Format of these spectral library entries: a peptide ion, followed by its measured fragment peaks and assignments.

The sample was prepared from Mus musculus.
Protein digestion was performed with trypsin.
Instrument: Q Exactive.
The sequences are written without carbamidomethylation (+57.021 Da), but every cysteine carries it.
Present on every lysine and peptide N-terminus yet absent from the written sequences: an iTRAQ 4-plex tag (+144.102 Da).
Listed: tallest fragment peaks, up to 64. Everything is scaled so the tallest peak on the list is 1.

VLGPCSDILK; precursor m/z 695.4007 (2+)
(291.215,1.000) = y(1);
(145.108,0.789) = cleaved tag;
(404.299,0.669) = y(2);
(244.177,0.451) = b(1);
(517.383,0.431) = y(3);
(1033.547,0.405) = y(8);
(1146.632,0.289) = y(9);
(216.182,0.275) = a(1);
(460.149,0.266) = internal PCSD;
(976.526,0.255) = y(7);
(873.428,0.222) = b(7);
(414.283,0.198) = b(3);
(719.442,0.197) = y(5);
(110.071,0.196);
(175.119,0.193);
(136.076,0.191);
(1245.704,0.176);
(357.262,0.131) = b(2);
(517.171,0.127);
(632.411,0.116) = y(4);
(630.255,0.114);
(120.081,0.111);
(258.091,0.106) = internal PC;
(430.242,0.101);
(879.470,0.095) = y(6);
(163.119,0.092);
(315.112,0.086) = internal GPC;
(228.182,0.074);
(133.043,0.067) = immonium C(cam);
(628.342,0.066);
(743.339,0.065);
(159.092,0.064);
(230.096,0.064) = internal PC-CO;
(388.268,0.064);
(475.336,0.062);
(499.160,0.061);
(573.234,0.061) = internal PCSDI;
(529.310,0.059);
(986.510,0.058) = b(8);
(155.082,0.058) = internal GP;
(545.238,0.056);
(127.087,0.051) = internal GP-CO;
(521.256,0.051);
(602.263,0.051);
(363.097,0.049) = internal CSD;
(612.243,0.049);
(692.376,0.047);
(541.283,0.046);
(158.092,0.045);
(301.199,0.044);
(258.193,0.044);
(715.343,0.043);
(531.289,0.041);
(1015.537,0.040) = y(8)-H2O;
(246.194,0.040);
(442.139,0.039);
(501.277,0.039);
(212.103,0.037);
(345.122,0.037) = internal PCS;
(485.321,0.037);
(488.767,0.035) = y(7)++;
(958.515,0.035) = y(7)-H2O;
(889.450,0.034);
(600.345,0.033)
Reliability: 99%

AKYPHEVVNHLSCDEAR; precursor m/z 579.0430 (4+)
(507.784,1.000) = b(6)++;
(737.288,0.951) = y(6);
(110.071,0.779) = immonium H;
(557.318,0.583) = b(7)++;
(687.416,0.455);
(663.874,0.410) = b(9)++;
(429.265,0.392);
(850.372,0.317) = y(7);
(443.263,0.287) = b(5)++;
(246.156,0.277) = y(2);
(175.119,0.225) = y(1);
(606.852,0.214) = b(8)++;
(375.198,0.202) = y(3);
(400.267,0.177);
(650.256,0.177) = y(5);
(312.209,0.155);
(291.215,0.154);
(145.108,0.150) = cleaved tag;
(473.598,0.147);
(480.310,0.146);
(469.325,0.133);
(326.207,0.129) = b(3)++;
(493.787,0.124);
(543.320,0.114);
(651.407,0.107) = b(3);
(479.273,0.095);
(488.342,0.086) = b(2);
(590.363,0.085);
(547.754,0.084);
(507.281,0.080);
(556.816,0.075);
(490.226,0.074) = y(4);
(301.199,0.069);
(1011.478,0.064);
(1012.375,0.063);
(235.118,0.062) = internal PH;
(623.411,0.059) = a(3);
(228.182,0.059);
(381.236,0.057);
(158.092,0.057) = y(1)-NH3;
(163.118,0.056);
(506.782,0.056);
(592.855,0.053);
(723.889,0.053) = b(10)-NH3++;
(338.859,0.053) = b(6)+++;
(282.168,0.052);
(169.133,0.050);
(378.246,0.047);
(1014.560,0.046) = b(6);
(663.374,0.045);
(1101.473,0.045) = y(9);
(363.097,0.045) = internal SCD;
(1326.743,0.044) = b(9);
(987.434,0.043) = y(8);
(224.114,0.040);
(732.404,0.040) = b(10)++;
(360.736,0.039);
(561.320,0.039);
(720.262,0.039) = y(6)-NH3;
(428.765,0.039);
(885.520,0.038) = b(5);
(950.399,0.038);
(244.675,0.037) = b(2)++;
(485.790,0.037)
Reliability: 99%